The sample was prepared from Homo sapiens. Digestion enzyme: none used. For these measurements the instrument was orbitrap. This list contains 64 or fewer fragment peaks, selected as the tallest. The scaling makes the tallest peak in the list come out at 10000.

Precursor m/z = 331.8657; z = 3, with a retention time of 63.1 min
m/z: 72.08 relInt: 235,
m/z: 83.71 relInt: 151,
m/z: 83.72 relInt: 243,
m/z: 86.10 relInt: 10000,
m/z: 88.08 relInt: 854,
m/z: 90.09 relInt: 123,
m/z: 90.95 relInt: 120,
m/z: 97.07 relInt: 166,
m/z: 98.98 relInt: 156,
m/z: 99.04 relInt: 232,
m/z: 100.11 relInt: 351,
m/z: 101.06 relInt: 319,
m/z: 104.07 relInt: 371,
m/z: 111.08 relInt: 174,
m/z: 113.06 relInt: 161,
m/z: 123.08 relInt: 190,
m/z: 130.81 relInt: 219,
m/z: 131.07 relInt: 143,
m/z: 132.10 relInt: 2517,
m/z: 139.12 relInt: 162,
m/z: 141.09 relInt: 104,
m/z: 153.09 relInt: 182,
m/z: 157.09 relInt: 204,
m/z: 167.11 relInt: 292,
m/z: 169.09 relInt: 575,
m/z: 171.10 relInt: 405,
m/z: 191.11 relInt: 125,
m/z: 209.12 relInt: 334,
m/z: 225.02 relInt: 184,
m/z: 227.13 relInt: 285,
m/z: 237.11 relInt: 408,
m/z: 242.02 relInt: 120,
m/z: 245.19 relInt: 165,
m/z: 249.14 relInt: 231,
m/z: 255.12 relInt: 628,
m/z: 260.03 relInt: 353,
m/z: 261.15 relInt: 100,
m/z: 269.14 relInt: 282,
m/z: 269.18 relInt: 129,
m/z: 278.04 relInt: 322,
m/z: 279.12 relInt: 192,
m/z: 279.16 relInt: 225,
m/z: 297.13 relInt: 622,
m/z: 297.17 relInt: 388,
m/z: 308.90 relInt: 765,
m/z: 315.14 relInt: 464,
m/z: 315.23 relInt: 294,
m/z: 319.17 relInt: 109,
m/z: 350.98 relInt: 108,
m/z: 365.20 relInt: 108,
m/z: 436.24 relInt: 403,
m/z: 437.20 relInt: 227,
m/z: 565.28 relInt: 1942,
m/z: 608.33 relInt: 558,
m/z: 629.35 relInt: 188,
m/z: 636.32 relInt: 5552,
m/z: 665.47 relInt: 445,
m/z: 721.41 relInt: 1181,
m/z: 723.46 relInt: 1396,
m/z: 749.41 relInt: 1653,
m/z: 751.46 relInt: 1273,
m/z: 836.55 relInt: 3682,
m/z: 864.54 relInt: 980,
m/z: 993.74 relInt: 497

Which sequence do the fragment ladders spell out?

A neutral mass of 992.575 Da follows from the precursor at m/z 331.8657 with charge 3+.

From the N-terminus, the b series, with one proton (1.007) as its origin:
b 365.20: +364.19 = a gap (residues unknown)
b 436.24: +71.04 = A
b 565.28: +129.04 = E
b 636.32: +71.04 = A
b 749.41: +113.09 = L/I
What is left from the last b ion to MH+ less water: 226.16 = maybe L/I + L/I

Together the steps give [gap 364.19]AEAL[gap 226.16], with each open stretch written as its mass. L stands for leucine or isoleucine, which have the same mass.

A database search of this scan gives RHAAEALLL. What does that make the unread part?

Gap 364.19 -> RHA (364.197)
Gap 226.16 -> LL (226.168)
The peptide's calculated mass is 992.577 Da.

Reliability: 99%
Marked peaks:
| m/z | ion |
|---|---|
| 86.10 | imm(L/I) |
| 132.10 | y1+ |
| 245.19 | y2+ |
| 365.20 | b3+ |
| 436.24 | b4+ |
| 565.28 | b5+ |
| 608.33 | a6+ |
| 636.32 | b6+ |
| 721.41 | a7+ |
| 749.41 | b7+ |